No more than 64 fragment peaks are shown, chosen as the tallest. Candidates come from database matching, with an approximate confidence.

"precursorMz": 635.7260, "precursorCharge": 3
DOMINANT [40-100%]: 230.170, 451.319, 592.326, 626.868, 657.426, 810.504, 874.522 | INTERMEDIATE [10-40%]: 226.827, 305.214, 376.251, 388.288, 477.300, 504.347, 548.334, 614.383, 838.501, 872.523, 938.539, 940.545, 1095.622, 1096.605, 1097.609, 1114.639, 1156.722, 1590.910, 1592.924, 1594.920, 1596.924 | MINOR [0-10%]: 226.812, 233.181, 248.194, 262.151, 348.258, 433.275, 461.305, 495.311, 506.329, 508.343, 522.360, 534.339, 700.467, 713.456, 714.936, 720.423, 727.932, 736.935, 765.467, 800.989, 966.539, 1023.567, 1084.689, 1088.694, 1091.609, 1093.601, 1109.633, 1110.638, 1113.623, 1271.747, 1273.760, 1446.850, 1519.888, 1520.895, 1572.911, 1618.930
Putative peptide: [TMTpro]-ATN[Deamidated]AK[TMTpro]PVYK[TMTpro] - near certain
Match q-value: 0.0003
Observed mass: 1904.156 Da
Explained peaks:
y1 +K[TMTpro]	451.319
y2 +Y	614.383
y3 +V	713.456
y4 +P	810.504
y6 2+ +AK[TMTpro]	657.426
y7 2+ +N[Deamidated]	714.936
y8 2+ +T	765.467
b1 +[TMTpro]-A	376.251
b2 +T	477.300
b3 +N[Deamidated]	592.326
b5 2+ +AK[TMTpro]	548.334
b8 2+ +PVY	727.932
b7-H2O	1273.760
a1	348.258
internal AK[TMTpro]PV	700.467
internal TN[Deamidated]AK[TMTpro]	720.423
cleaved tag	305.214

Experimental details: The protein sample was treated with trypsin for digestion. Instrument of acquisition: Orbitrap Fusion Lumos.